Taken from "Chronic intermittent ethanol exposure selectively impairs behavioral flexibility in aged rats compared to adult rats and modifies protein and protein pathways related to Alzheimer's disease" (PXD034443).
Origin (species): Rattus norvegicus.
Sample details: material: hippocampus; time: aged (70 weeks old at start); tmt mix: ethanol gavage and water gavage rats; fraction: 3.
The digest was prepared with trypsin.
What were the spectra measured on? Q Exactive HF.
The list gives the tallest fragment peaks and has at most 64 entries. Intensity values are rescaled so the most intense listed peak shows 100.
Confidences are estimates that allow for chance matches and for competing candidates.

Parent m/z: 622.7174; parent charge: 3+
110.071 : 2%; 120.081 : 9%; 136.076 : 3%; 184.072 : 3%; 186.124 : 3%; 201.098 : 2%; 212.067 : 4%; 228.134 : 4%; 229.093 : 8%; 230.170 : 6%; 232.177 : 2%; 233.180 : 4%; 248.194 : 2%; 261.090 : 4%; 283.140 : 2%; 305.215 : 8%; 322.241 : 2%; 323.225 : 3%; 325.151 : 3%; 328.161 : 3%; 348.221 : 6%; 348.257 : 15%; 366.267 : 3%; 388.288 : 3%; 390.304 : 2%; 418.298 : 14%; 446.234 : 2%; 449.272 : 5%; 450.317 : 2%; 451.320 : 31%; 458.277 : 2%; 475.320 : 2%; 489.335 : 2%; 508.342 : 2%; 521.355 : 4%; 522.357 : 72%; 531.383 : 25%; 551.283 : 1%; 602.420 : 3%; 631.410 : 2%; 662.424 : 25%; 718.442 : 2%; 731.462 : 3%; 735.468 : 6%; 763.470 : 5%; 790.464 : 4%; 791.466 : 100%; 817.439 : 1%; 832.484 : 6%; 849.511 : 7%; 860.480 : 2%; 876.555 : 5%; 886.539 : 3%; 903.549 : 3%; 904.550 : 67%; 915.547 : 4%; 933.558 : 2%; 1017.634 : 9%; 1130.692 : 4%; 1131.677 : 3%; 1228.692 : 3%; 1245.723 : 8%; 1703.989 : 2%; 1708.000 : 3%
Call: (tmtpro)-LIMELINNVAK(tmtpro), probability 99%
Chemical formula: C72[13C]14H150N16[15N]4O22S; Precursor error: -0.1 ppm; Intensity explained: 77%; Residues whose order the peaks leave open: none
What each peak is:
m/z 201.098: internal-NN-CO
m/z 228.134: internal-IN
m/z 229.093: internal-NN
m/z 261.090: internal-ME
m/z 305.215: intact tag
m/z 328.161: internal-NNV
m/z 390.304: a1+
m/z 418.298: b1+
m/z 451.320: y1+
m/z 522.357: y2+
m/z 531.383: b2+
m/z 662.424: b3+
m/z 718.442: y4-NH3+
m/z 735.468: y4+
m/z 763.470: a4+
m/z 791.466: b4+
m/z 832.484: y5-NH3+
m/z 849.511: y5+
m/z 876.555: a5+
m/z 886.539: b5-H2O+
m/z 904.550: b5+
m/z 1017.634: b6+
m/z 1131.677: b7+
m/z 1228.692: b8-NH3+
m/z 1245.723: b8+